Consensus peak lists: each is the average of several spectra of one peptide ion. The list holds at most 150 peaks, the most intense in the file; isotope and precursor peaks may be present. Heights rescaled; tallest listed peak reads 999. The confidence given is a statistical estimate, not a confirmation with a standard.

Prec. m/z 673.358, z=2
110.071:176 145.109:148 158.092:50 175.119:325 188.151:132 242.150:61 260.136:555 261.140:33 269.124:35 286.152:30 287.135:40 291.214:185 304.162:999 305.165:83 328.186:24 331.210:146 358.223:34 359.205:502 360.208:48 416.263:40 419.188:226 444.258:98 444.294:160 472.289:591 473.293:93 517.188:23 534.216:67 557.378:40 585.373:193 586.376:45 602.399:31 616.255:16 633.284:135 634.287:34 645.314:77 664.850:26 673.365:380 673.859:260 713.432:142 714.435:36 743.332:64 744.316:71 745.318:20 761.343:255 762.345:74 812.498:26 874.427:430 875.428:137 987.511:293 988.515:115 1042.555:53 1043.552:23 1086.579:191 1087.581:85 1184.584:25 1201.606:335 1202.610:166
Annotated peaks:
m/z 175.119: y1+ +R
m/z 304.162: y2+ +E
m/z 419.188: y3+ +D
m/z 534.216: y4+ +D
m/z 633.284: y5+ +V
m/z 761.343: y6+ +Q
m/z 874.427: y7+ +L
m/z 987.511: y8+ +L
m/z 1086.579: y9+ +V
m/z 260.136: b1+ +[iTRAQ4plex]-D
m/z 359.205: b2+ +V
m/z 472.289: b3+ +L
m/z 585.373: b4+ +L
m/z 713.432: b5+ +Q
m/z 812.498: b6+ +V
m/z 1042.555: b8+ +DD
m/z 158.092: y1-NH3+
m/z 286.152: y2-H2O+
m/z 287.135: y2-NH3+
m/z 517.188: y4-NH3+
m/z 616.255: y5-NH3+
m/z 743.332: y6-H2O+
m/z 744.316: y6-NH3+
m/z 331.210: a2+
m/z 444.294: a3+
m/z 557.378: a4+
m/z 664.850: prec-NH3++
m/z 673.365: prec++
m/z 242.150: internal LQ
m/z 145.109: cleaved tag
m/z 261.140: b1+ M+1
m/z 305.165: y2+ M+1
m/z 360.208: b2+ M+1
m/z 473.293: b3+ M+1
m/z 586.376: b4+ M+1
m/z 634.287: y5+ M+1
m/z 673.859: prec++ M+1
m/z 714.435: b5+ M+1
m/z 745.318: y6-NH3+ M+1
m/z 762.345: y6+ M+1
m/z 875.428: y7+ M+1
m/z 988.515: y8+ M+1
m/z 1043.552: b8+ M+1
m/z 1087.581: y9+ M+1
Possible identities:
  [iTRAQ4plex]-DVLLQVDDER (confidence 0.99)
Modified residues: an iTRAQ 4-plex tag on the N-terminus
Molecular formula: C54[13C]3H96N15[15N]O21
Calculated monoisotopic mass: 1344.7007 Da
Bond coverage: 9 of 9
Stretches of unproven order: none

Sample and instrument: Organism: Plasmodium falciparum. Fragmentation method: HCD.